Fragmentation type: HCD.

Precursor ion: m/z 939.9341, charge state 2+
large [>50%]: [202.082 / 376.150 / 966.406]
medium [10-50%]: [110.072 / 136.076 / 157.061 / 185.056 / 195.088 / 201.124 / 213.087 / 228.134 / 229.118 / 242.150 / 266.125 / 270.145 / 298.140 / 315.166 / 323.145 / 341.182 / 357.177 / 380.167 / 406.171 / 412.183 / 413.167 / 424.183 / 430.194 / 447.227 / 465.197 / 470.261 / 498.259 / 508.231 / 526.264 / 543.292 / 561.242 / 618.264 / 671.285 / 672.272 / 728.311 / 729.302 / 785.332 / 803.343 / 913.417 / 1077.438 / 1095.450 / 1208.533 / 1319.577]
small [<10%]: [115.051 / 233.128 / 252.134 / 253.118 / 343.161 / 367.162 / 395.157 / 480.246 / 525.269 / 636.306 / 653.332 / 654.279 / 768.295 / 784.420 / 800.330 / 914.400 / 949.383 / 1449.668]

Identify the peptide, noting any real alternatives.
SNLDLQLEYGQGHQGGY (confidence 99%)

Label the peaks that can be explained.
b2 202.082
y9 966.406
y8 803.343
b4 430.194
y6 618.264
y11 1208.533
y5 561.242
b4-NH3 413.167
b3 315.166
y10 1095.450
LD internal 229.118
y10-H2O 1077.438
LD-CO internal 201.124
b4-H2O 412.183
LQ internal 242.150
y12-NH3 1319.577
y4-H2O 406.171
b2-NH3 185.056
GQGH internal 380.167
imm(Y) 136.076
QGH internal 323.145
GH internal 195.088
b3-NH3 298.140
imm(H) 110.072
y4 424.183
NL internal 228.134
DLQ internal 357.177
y7-NH3 729.302
HQ internal 266.125
LDLQ internal 470.261
b6-H2O 653.332
GG internal 115.051
NLD internal 343.161
y9-NH3 949.383
b5-H2O 525.269
y13 1449.668
b7 784.420